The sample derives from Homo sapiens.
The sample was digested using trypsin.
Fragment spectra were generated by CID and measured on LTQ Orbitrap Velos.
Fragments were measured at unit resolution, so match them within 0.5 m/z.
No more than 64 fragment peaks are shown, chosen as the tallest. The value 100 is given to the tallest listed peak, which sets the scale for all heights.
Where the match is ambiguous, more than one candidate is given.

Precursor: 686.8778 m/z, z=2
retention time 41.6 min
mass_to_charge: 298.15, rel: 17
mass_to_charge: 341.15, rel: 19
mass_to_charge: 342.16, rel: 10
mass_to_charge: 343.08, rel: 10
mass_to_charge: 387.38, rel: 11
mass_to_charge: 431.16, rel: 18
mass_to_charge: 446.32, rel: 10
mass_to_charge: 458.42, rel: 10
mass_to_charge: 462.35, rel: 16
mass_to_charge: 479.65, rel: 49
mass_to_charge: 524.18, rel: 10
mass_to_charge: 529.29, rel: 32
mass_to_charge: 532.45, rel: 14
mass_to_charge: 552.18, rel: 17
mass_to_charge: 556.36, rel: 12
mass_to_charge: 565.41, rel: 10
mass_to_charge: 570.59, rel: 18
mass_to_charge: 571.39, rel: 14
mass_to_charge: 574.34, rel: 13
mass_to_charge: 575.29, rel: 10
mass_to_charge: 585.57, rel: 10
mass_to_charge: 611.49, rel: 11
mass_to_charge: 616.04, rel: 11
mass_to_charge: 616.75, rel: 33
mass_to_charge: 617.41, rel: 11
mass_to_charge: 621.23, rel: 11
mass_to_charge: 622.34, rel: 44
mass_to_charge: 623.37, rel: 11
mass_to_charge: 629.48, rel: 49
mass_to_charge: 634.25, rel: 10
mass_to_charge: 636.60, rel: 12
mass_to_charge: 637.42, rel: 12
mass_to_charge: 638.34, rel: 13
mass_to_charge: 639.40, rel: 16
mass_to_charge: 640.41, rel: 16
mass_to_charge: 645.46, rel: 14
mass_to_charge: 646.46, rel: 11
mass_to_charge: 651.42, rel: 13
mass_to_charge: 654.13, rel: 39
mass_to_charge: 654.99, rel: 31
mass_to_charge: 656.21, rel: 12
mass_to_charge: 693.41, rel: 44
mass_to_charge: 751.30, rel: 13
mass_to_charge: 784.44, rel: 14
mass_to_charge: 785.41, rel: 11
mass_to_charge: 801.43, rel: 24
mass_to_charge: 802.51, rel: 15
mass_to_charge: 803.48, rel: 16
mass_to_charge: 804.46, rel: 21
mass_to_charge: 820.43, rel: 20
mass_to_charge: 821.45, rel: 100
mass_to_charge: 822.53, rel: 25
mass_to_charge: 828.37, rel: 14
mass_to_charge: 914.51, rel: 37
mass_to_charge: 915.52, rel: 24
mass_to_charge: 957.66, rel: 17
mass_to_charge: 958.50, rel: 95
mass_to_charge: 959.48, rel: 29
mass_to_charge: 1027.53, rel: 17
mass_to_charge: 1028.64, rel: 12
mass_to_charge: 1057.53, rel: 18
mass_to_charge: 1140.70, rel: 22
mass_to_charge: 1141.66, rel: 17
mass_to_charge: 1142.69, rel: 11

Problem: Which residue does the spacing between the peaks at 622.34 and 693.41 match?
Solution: For a gap of 71.07, the match is alanine (A), with residue mass 71.04.

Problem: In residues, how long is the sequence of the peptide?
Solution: It contains 12 residues.

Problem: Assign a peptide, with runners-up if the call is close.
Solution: DSIVHQAGMLK(+8)R(+10)
Probability correct: 99%

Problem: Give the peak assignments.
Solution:
298.15  b3-H2O+
479.65  y8++
524.18  a5+
529.29  y9++
552.18  b5+
565.41  y4+
622.34  y5+
623.37  y5+ iso1
629.48  y11++
693.41  y6+
751.30  b7+
804.46  y7-NH3+
821.45  y7+
822.53  y7+ iso1
958.50  y8+
959.48  y8+ iso1
1057.53  y9+

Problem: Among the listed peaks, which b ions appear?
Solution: b5 and b7.